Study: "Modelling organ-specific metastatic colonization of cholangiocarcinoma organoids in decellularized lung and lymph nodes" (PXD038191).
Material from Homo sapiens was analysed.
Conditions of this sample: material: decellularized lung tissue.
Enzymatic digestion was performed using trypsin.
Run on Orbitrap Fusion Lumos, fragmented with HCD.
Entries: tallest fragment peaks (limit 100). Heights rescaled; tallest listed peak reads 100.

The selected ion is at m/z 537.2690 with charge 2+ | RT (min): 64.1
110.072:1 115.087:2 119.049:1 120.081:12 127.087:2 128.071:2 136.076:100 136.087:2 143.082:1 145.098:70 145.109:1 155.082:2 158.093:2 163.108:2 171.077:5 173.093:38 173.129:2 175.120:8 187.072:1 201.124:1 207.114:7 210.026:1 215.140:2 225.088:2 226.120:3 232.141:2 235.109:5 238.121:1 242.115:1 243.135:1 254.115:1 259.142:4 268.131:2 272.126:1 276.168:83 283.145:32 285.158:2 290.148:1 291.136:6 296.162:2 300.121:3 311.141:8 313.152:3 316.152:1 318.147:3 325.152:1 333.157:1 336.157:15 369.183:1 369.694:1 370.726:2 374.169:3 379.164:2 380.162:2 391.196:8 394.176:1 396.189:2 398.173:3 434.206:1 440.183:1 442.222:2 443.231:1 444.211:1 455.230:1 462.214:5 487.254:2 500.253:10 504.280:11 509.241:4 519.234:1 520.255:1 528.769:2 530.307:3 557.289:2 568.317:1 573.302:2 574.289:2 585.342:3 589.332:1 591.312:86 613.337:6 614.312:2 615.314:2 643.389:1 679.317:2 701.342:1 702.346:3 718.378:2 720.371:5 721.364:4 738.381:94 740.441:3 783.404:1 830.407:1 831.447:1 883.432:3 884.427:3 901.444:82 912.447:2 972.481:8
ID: TAYFSLDTR
Chance of being right: 0.99
Modified residues: none | Mass error: +4.2 ppm | Intensity explained: 84% | Cleavages seen: 8 of 8 | Protein: Cadherin-1 (CDH1, P12830) | Taxon: Homo sapiens | Residues whose order the peaks leave open: none
Annotated peaks: Imm-F 120.081; Imm-Y 136.076; a2 145.098; b2-H2O 155.082; y1-NH3 158.093; b2 173.093; internal-SL-CO 173.129; y1 175.120; internal-SL 201.124; internal-AY-CO 207.114; internal-AY 235.109; y2-NH3 259.142; y2 276.168; internal-YF-CO 283.145; y5^2 296.162; internal-YF 311.141; internal-SLD 316.152; b3-H2O 318.147; b3 336.157; y6^2 369.694; y3-NH3 374.169; internal-YFS-H2O 380.162; y3 391.196; internal-YFS 398.173; y7-H2O^2 442.222; y4-NH3 487.254; y4 504.280; y5-H2O 573.302; y5-NH3 574.289; y5 591.312; y6-H2O 720.371; y6 738.381; y7-H2O 883.432; y7-H2O 13C 884.427; y7 901.444; y8 972.481